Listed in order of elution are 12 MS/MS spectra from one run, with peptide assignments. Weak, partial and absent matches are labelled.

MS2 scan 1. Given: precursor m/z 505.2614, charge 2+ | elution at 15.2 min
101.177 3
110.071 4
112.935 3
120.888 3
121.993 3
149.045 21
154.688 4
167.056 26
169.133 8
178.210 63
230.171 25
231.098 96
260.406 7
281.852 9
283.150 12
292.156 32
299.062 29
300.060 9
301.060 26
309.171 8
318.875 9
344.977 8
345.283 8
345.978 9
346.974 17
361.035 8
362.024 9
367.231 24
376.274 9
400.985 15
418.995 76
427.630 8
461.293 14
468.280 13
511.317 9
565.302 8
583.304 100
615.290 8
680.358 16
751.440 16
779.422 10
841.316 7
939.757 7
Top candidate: [TMT6plex]-HTDPVPD
Est. probability: 0.95
Competing matches: none
Mods: a TMT 6/10/11-plex tag on the N-terminus | Chemical formula: C41[13C]4H69N10[15N]O15 | Precursor mass error: +0.3 ppm | Observed mass: 1008.508 Da | Order not fixed by the main ion series: P6-D7
Peak annotations: 110.071 = Imm-H; 230.171 = whole tag; 231.098 = y2; 367.231 = b1; 468.280 = b2; 583.304 = b3; 680.358 = b4; 779.422 = b5

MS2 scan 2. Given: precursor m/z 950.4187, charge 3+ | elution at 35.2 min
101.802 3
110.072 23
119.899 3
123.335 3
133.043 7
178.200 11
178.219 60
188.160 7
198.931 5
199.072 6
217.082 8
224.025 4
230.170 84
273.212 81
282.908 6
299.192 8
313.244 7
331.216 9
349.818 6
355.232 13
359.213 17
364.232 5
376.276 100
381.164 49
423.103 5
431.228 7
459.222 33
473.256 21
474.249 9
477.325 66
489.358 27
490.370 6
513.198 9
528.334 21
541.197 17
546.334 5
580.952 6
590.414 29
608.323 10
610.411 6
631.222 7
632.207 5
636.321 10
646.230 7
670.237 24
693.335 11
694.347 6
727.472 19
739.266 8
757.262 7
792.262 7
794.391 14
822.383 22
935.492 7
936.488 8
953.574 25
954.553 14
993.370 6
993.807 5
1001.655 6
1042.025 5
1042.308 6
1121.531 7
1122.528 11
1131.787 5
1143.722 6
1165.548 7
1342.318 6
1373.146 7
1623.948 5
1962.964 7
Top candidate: [TMT6plex]-C[Trioxidation]C[Carbamidomethyl]ESTSEDC[Carbamidomethyl]M[Oxidation]ASELPEHTIK[TMT6plex]
Est. probability: 0.40
Competing matches: anything else - 0.60
Observed mass: 2848.234 Da
Peak annotations: 110.072 = Imm-H; 133.043 = Imm-C(cam); 230.170 = whole tag; 355.232 = y4-18(2+); 364.232 = y4(2+); 376.276 = y1; 381.164 = b1; 423.103 = DC[Carbamidomethyl]M[Oxidation] internal; 489.358 = y2; 513.198 = a2; 541.197 = b2; 590.414 = y3; 670.237 = b3; 727.472 = y4; 739.266 = b4-18; 757.262 = b4; 953.574 = y6

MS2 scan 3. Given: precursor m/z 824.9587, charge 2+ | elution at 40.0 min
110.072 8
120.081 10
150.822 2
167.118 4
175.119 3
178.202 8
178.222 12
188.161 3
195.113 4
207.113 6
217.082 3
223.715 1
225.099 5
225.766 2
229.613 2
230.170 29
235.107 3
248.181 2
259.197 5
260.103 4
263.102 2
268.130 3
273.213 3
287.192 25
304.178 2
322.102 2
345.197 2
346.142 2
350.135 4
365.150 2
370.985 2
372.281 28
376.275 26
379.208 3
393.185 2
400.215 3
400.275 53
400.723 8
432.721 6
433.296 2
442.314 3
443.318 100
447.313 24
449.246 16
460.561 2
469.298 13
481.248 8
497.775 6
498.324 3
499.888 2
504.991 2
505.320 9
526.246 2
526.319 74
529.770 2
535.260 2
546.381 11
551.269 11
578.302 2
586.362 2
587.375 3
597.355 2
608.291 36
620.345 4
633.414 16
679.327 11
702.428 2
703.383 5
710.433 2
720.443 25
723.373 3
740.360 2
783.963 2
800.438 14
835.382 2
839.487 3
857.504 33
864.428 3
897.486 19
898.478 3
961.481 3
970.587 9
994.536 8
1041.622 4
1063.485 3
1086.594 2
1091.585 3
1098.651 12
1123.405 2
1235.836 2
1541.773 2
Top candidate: [TMT6plex]-GLC[Trioxidation]GAIHSSVAK[TMT6plex]
Est. probability: 0.90
Competing matches: none
Mods: a TMT 6/10/11-plex tag on the N-terminus, trioxidation on C3 and a TMT 6/10/11-plex tag on K12 | Chemical formula: C64[13C]8H123N17[15N]2O22S | Precursor mass error: +0.5 ppm | Observed mass: 1647.903 Da | Order not fixed by the main ion series: none
Peak annotations: 110.072 = Imm-H; 225.099 = HS internal; 230.170 = whole tag; 259.197 = a1; 287.192 = b1; 372.281 = a2; 376.275 = y1; 379.208 = GAIH internal; 400.275 = b2; 447.313 = y2; 546.381 = y3; 551.269 = b3; 608.291 = b4; 633.414 = y4; 679.327 = b5; 702.428 = y5-18; 720.443 = y5; 839.487 = y6-18; 857.504 = y6; 970.587 = y7; 1041.622 = y8; 1098.651 = y9

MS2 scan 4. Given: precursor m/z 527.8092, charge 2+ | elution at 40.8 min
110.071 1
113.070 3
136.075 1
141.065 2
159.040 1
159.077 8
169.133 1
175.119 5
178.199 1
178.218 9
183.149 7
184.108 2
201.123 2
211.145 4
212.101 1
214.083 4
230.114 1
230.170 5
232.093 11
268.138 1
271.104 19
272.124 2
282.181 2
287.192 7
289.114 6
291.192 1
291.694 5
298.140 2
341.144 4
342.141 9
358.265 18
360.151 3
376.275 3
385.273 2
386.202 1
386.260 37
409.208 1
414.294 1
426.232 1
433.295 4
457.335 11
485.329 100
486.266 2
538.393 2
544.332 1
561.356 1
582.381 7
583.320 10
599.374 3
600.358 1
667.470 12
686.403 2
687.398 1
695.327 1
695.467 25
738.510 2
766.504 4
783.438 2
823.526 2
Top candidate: unidentified
Observed mass: 1053.604 Da

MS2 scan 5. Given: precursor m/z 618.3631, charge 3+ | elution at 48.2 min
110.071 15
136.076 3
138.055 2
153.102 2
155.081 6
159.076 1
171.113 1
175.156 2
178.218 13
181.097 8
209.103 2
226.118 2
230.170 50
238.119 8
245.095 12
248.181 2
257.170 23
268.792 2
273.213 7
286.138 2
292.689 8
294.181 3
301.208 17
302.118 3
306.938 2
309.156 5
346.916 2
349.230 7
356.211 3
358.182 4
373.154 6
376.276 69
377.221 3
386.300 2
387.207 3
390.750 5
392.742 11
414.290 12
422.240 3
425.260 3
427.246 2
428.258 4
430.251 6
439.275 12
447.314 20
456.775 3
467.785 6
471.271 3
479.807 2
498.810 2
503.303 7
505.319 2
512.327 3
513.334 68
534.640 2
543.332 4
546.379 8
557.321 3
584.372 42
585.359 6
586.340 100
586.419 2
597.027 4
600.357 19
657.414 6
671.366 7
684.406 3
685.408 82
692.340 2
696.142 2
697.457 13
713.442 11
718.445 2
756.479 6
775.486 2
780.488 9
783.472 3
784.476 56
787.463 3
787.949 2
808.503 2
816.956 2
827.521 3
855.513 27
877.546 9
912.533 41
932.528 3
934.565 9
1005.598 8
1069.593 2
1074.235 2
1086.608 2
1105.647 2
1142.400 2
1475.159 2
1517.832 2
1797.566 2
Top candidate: [TMT6plex]-AIGDVVAGPM[Oxidation]LAHK[TMT6plex]
Est. probability: 0.95
Competing matches: [TMT6plex]-AIGDVVAGP[Oxidation]MLAHK[TMT6plex] - 0.05
Mods: a TMT 6/10/11-plex tag on the N-terminus, oxidation on M10 and a TMT 6/10/11-plex tag on K14 | Chemical formula: C77[13C]8H143N19[15N]2O22S | Precursor mass error: +1.5 ppm | Observed mass: 1852.067 Da | Order not fixed by the main ion series: G3-D4, P9-M10
Peak annotations, taking the likeliest candidate: 110.071 = Imm-H; 155.081 = GP internal; 171.113 = IG internal; 209.103 = AH internal; 226.118 = AGP internal; 230.170 = whole tag; 245.095 = PM[Oxidation] internal; 257.170 = y2(2+); 273.213 = a1; 286.138 = IGD internal; 292.689 = y3(2+); 301.208 = b1; 302.118 = GPM[Oxidation] internal; 349.230 = y4(2+); 358.182 = PM[Oxidation]L internal; 373.154 = AGPM[Oxidation] internal; 376.276 = y1; 386.300 = a2; 414.290 = b2; 439.275 = y6-64(2+); 471.271 = y6(2+); 513.334 = y2; 584.372 = y3; 586.340 = b4; 597.027 = p-64(3+); 657.414 = a5; 685.408 = b5; 697.457 = y4; 756.479 = a6; 780.488 = y5-64; 784.476 = b6; 827.521 = a7; 855.513 = b7; 877.546 = y6-64; 912.533 = b8; 934.565 = y7-64; 1005.598 = y8-64; 1069.593 = y8

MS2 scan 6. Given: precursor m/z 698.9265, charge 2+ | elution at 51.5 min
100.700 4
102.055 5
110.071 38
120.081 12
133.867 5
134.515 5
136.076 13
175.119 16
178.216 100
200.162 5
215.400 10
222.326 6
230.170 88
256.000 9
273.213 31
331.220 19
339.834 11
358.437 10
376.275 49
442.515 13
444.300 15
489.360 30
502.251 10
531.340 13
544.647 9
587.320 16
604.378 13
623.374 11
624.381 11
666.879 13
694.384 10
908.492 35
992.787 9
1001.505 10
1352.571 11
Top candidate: [TMT6plex]-TLSYVDIK[TMT6plex]
Est. probability: 0.99
Competing matches: none
Mods: a TMT 6/10/11-plex tag on the N-terminus and a TMT 6/10/11-plex tag on K8 | Chemical formula: C59[13C]8H111N11[15N]2O18 | Precursor mass error: +0.4 ppm | Observed mass: 1395.838 Da | Order not fixed by the main ion series: none
Peak annotations: 136.076 = Imm-Y; 230.170 = whole tag; 331.220 = b1; 376.275 = y1; 444.300 = b2; 489.360 = y2; 531.340 = b3; 604.378 = y3; 694.384 = b4; 908.492 = b6

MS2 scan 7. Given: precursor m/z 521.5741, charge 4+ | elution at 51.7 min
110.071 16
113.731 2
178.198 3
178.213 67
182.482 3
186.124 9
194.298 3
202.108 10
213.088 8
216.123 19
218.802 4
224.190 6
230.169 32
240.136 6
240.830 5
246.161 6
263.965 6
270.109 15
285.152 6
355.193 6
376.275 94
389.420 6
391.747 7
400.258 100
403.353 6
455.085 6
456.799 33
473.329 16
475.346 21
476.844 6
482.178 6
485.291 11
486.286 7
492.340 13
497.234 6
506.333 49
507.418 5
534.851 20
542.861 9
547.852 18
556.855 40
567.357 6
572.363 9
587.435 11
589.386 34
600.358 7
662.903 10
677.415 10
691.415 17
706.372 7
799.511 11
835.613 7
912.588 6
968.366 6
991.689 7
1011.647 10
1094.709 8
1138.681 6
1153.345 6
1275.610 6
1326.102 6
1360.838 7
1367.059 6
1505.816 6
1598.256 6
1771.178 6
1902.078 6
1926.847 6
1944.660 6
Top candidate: [TMT6plex]-K[TMT6plex]PDIVTPN[Deamidated]GLNVK[TMT6plex]
Est. probability: 0.95
Competing matches: none
Mods: a TMT 6/10/11-plex tag on the N-terminus, a TMT 6/10/11-plex tag on K1, deamidation on N8 and a TMT 6/10/11-plex tag on K13 | Chemical formula: C86[13C]12H166N19[15N]3O26 | Precursor mass error: +0.8 ppm | Observed mass: 2082.267 Da | Order not fixed by the main ion series: P2-D3, P7-N8
Peak annotations: 213.088 = PD internal; 230.169 = whole tag; 270.109 = PN[Deamidated]G internal; 376.275 = y1; 391.747 = b3-17(2+); 400.258 = b3(2+); 456.799 = b4(2+); 475.346 = y2; 486.286 = y7(2+); 497.234 = PN[Deamidated]GLN internal; 506.333 = b5(2+); 547.852 = b6-18(2+); 556.855 = b6(2+); 572.363 = y3-17; 587.435 = b1; 589.386 = y3; 662.903 = b8(2+); 691.415 = b9(2+); 799.511 = b3; 912.588 = b4; 1011.647 = b5; 1094.709 = b6-18

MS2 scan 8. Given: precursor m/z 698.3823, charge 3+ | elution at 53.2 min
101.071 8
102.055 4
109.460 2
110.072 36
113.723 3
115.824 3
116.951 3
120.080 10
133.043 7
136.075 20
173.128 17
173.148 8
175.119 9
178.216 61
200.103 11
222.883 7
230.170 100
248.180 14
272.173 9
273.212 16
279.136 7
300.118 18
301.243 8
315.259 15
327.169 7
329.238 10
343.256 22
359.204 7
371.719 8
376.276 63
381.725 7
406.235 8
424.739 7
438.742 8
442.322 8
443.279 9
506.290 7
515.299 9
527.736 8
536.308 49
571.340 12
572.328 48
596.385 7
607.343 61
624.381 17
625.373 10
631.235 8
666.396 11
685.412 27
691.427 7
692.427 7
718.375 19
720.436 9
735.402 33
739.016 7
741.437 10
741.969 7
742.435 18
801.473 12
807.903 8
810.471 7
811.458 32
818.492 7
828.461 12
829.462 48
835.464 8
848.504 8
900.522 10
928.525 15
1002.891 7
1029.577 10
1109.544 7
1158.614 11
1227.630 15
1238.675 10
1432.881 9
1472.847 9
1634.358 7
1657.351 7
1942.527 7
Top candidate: [TMT6plex]-VNQ[Deamidated]IGSVTESLQAC[Carbamidomethyl]K[TMT6plex]
Est. probability: 0.40
Competing matches: [TMT6plex]-VNQ[Deamidated]IGSVTESIQAC[Carbamidomethyl]K[TMT6plex] - 0.40; [TMT6plex]-VN[Deamidated]QIGSVTESLQAC[Carbamidomethyl]K[TMT6plex] - 0.20
Observed mass: 2092.125 Da
Peak annotations, taking the likeliest candidate: 101.071 = Imm-Q; 102.055 = Imm-E; 133.043 = Imm-C(cam); 230.170 = whole tag; 301.243 = a1; 329.238 = b1; 376.276 = y1; 424.739 = y5(2+); 443.279 = b2; 536.308 = y2; 572.328 = b3; 607.343 = y3; 685.412 = b4; 718.375 = y4-17; 735.402 = y4; 742.435 = b5; 811.458 = b6-18; 829.462 = b6; 928.525 = b7; 1029.577 = b8; 1158.614 = b9; 1227.630 = b10-18

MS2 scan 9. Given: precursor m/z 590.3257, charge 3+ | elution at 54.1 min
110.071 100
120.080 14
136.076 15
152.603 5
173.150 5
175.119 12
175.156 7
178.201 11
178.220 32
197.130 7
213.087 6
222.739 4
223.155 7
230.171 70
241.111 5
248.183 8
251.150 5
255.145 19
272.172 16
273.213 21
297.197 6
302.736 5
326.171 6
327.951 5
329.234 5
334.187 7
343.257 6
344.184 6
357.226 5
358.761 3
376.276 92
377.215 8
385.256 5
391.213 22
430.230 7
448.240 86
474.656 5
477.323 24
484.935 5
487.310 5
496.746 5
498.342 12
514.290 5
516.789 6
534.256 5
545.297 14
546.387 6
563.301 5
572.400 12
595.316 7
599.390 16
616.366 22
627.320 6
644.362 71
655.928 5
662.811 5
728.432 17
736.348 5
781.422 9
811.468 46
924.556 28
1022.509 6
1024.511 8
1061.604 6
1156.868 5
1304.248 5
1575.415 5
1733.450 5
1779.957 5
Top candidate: [TMT6plex]-W[Dioxidation]PVHLM[Oxidation]ETLLPR
Est. probability: 0.90
Competing matches: none
Mods: a TMT 6/10/11-plex tag on the N-terminus, dioxidation on W1 and oxidation on M6 | Chemical formula: C78[13C]4H130N19[15N]O21S | Precursor mass error: +0.5 ppm | Observed mass: 1767.955 Da | Order not fixed by the main ion series: L5-M6
Peak annotations: 110.071 = Imm-H; 175.119 = y1; 197.130 = PV internal; 223.155 = HL-28 internal; 230.171 = whole tag; 251.150 = HL internal; 255.145 = y2-17; 272.172 = y2; 326.171 = ETL-18 internal; 334.187 = PVH internal; 344.184 = ETL internal; 385.256 = y3; 391.213 = b4(2+); 448.240 = b1; 498.342 = y4; 545.297 = b2; 599.390 = y5; 616.366 = a3; 627.320 = b8-18(2+); 644.362 = b3; 728.432 = y6; 781.422 = b4; 811.468 = y7-64; 924.556 = y8-64

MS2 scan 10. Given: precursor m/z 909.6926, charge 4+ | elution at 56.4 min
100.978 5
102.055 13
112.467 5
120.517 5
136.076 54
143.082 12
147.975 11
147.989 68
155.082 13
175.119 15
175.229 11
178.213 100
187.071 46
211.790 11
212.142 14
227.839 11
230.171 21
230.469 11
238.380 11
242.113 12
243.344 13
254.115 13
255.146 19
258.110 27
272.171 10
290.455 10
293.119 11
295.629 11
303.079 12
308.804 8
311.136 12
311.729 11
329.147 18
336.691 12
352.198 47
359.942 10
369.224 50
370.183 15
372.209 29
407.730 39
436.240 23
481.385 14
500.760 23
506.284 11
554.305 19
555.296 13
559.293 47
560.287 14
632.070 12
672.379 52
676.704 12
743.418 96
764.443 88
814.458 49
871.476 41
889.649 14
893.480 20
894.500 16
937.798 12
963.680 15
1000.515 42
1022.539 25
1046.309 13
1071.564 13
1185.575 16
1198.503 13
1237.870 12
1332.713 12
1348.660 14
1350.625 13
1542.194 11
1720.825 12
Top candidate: [TMT6plex]-EAELAAGEAAAGDSTPGSSPSSLYYEEPLGQPPR isolated at M+2
Est. probability: 0.90
Competing matches: none
Mods: a TMT 6/10/11-plex tag on the N-terminus | Chemical formula: C154[13C]4H242N39[15N]O58 | Observed mass: 3634.741 Da (M+2 peak) | Order not fixed by the main ion series: E1-E3, A10-L23, P28-L29, G30-Q31
Peak annotations: 102.055 = Imm-E; 136.076 = Imm-Y; 143.082 = AA internal; 155.082 = PG internal; 175.119 = y1; 187.071 = GE internal; 230.171 = whole tag; 242.113 = PGS internal; 255.146 = y2-17; 258.110 = AGE internal; 272.171 = y2; 329.147 = AAGE internal; 352.198 = y3-17; 369.224 = y3; 554.305 = y5; 559.293 = b3; 672.379 = b4; 743.418 = b5; 764.443 = y7; 814.458 = b6; 871.476 = b7; 893.480 = y8; 1000.515 = b8; 1022.539 = y9; 1071.564 = b9; 1185.575 = y10; 1348.660 = y11

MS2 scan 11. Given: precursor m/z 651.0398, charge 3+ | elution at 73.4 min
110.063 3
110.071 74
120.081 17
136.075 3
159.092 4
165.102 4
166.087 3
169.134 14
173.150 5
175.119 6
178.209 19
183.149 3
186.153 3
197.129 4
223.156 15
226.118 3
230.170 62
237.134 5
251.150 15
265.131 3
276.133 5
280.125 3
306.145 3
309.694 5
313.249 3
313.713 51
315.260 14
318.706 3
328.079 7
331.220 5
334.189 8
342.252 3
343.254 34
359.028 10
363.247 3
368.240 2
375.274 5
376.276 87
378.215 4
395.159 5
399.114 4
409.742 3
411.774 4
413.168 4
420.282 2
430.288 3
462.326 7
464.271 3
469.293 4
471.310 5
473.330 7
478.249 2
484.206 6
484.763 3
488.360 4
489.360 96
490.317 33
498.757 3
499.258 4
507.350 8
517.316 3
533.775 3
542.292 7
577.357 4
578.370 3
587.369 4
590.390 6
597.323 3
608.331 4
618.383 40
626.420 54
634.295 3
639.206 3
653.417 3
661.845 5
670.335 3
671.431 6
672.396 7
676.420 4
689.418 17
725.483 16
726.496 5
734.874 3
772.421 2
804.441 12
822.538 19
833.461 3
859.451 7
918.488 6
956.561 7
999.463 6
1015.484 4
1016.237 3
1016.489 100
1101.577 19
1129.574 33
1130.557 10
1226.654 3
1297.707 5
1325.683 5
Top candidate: [TMT6plex]-LFQADN[Ammonia-loss]DLPVHLK[TMT6plex]
Est. probability: 0.25
Competing matches: anything else - 0.75
Observed mass: 1950.098 Da
Peak annotations: 110.071 = Imm-H; 120.081 = Imm-F; 169.134 = PV-28 internal; 197.129 = PV internal; 223.156 = HL-28 internal; 230.170 = whole tag; 237.134 = VH internal; 251.150 = HL internal; 276.133 = FQ internal; 313.713 = y3(2+); 315.260 = a1; 328.079 = DN[Ammonia-loss]D internal; 334.189 = PVH internal; 343.254 = b1; 363.247 = y4(2+); 376.276 = y1; 399.114 = ADN[Ammonia-loss]D internal; 411.774 = y5(2+); 462.326 = a2; 489.360 = y2; 490.317 = b2; 517.316 = y7-17(2+); 590.390 = a3; 618.383 = b3; 626.420 = y3; 672.396 = b4-17; 689.418 = b4; 725.483 = y4; 804.441 = b5; 822.538 = y5; 999.463 = b7-17; 1016.489 = b7; 1101.577 = a8; 1129.574 = b8; 1297.707 = a10; 1325.683 = b10

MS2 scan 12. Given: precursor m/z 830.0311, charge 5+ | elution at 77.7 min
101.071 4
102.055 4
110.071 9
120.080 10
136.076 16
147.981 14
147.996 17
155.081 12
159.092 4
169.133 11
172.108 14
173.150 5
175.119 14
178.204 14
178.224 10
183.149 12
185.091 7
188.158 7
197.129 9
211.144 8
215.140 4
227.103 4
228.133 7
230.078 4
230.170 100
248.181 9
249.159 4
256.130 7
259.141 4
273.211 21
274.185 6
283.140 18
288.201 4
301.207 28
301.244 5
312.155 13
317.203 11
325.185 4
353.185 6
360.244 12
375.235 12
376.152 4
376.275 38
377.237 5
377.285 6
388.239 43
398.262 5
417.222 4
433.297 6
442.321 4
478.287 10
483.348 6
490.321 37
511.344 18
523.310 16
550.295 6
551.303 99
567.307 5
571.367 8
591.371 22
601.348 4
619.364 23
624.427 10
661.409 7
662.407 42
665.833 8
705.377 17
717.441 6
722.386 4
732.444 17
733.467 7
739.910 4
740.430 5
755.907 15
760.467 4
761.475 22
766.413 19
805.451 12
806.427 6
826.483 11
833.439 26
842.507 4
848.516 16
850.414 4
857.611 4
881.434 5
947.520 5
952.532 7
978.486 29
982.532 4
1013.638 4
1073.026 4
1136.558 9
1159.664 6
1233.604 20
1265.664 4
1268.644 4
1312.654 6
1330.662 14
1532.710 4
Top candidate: [TMT6plex]-AENSAGLSSPSDPSK[TMT6plex]FTLAVSPVDPPGTPDYIDVTR
Est. probability: 0.90
Competing matches: none
Mods: a TMT 6/10/11-plex tag on the N-terminus and a TMT 6/10/11-plex tag on K15 | Chemical formula: C177[13C]8H291N43[15N]2O62 | Precursor mass error: -0.5 ppm | Observed mass: 4145.119 Da | Order not fixed by the main ion series: E2-D24, G27-T28, Y31-D33, V34-T35
Peak annotations: 102.055 = Imm-E; 120.080 = Imm-F; 136.076 = Imm-Y; 175.119 = y1; 230.170 = whole tag; 259.141 = y2-17; 273.211 = a1; 301.207 = b1; 375.235 = y3; 665.833 = y12(2+); 766.413 = y6; 881.434 = y7; 978.486 = y8; 1136.558 = y10; 1233.604 = y11; 1312.654 = y12-18; 1330.662 = y12

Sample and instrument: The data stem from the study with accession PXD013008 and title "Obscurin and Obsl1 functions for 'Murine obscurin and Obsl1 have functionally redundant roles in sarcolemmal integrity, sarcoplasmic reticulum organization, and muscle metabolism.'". The biological material was derived from Mus musculus. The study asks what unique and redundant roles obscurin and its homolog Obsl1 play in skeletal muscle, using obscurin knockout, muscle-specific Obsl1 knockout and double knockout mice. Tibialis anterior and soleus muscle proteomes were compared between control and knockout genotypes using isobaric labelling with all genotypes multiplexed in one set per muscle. Sample conditions: run type: fraction series; material: tibialis anterior muscle. Proteins were proteolysed with trypsin. Instrument = LTQ Orbitrap Elite; fragmentation = HCD.